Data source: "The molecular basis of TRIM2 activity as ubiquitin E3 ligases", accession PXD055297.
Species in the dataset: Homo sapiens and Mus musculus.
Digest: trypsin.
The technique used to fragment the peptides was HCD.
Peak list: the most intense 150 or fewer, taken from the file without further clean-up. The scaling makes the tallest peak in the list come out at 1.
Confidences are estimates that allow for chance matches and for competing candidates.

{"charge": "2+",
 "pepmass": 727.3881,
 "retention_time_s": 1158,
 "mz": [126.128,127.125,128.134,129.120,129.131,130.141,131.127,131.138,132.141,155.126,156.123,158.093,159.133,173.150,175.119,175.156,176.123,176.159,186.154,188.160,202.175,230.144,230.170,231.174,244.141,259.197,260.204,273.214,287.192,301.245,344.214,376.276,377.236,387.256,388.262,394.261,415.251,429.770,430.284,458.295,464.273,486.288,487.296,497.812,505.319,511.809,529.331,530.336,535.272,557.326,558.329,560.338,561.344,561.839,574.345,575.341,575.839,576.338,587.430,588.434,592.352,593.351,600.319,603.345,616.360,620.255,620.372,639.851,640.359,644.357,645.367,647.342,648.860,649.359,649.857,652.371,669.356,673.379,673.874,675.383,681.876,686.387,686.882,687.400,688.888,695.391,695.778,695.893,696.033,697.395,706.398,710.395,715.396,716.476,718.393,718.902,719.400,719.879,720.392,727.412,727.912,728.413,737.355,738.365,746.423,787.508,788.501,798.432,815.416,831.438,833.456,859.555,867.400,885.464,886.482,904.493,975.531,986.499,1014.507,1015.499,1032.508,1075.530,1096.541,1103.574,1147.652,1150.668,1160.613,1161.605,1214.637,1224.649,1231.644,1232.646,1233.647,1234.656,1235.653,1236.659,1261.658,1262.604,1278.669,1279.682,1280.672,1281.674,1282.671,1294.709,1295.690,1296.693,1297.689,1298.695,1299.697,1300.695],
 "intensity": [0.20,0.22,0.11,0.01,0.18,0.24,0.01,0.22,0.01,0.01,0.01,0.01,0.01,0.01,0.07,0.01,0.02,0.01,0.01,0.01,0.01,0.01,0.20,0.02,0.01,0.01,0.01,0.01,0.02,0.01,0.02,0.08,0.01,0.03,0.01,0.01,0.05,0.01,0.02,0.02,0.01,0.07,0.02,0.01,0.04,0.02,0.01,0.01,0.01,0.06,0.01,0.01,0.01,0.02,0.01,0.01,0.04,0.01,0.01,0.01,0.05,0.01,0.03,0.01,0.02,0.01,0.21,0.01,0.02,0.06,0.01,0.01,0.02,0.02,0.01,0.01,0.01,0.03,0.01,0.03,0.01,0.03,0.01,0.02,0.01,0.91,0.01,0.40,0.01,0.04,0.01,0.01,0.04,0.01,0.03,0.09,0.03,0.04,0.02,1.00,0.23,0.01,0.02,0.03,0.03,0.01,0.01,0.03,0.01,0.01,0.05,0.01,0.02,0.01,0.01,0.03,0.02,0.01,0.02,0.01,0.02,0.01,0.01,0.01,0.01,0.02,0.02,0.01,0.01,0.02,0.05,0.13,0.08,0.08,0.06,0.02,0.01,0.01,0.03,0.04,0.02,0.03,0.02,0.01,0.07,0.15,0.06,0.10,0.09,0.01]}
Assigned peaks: 376.28 is y1, 505.32 is y2, 592.35 is y3, 287.19 is b1, 344.21 is b2, 415.25 is b3, 486.29 is b4, 557.33 is b5, 644.36 is b6, 715.40 is b7, 574.35 is y3-H2O, 746.42 is y5-CH4SO, 833.46 is y6-CH4SO, 904.49 is y7-CH4SO, 975.53 is y8-CH4SO, 798.43 is b8-CH4SO, 885.46 is b9-CH4SO, 1014.51 is b10-CH4SO, 259.20 is a1, 387.26 is a3, 458.30 is a4, 529.33 is a5, 616.36 is a6, 687.40 is a7, 695.39 is prec-CH4SO 2+, 230.17 is intact tag, 126.13 is tag reporter, 127.13 is tag reporter, 128.13 is tag reporter, 129.13 is tag reporter, 130.14 is tag reporter, 131.14 is tag reporter, 132.14 is tag reporter isotope, 231.17 is intact tag isotope, 388.26 is a3 isotope, 487.30 is b4 isotope, 558.33 is b5 isotope, 593.35 is y3 isotope, 695.89 is prec-CH4SO 2+ isotope
Interpretation: [TMT6plex]-GGAAASAM[Oxidation]SEK[TMT6plex] [near certain]
Formula: C54[13C]8H106N14[15N]2O21S
Mass error: -2.2 ppm
Intensity explained: 48%
Bonds covered: 10 of 10
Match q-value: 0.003
Protein match: VPS35 endosomal protein-sorting factor-like (Vps35l, Q8BWQ6)
Position in protein: 147-157
Taxon: Mus musculus
Precursor neutral mass: 1452.762 Da
Residues the ladder does not order: none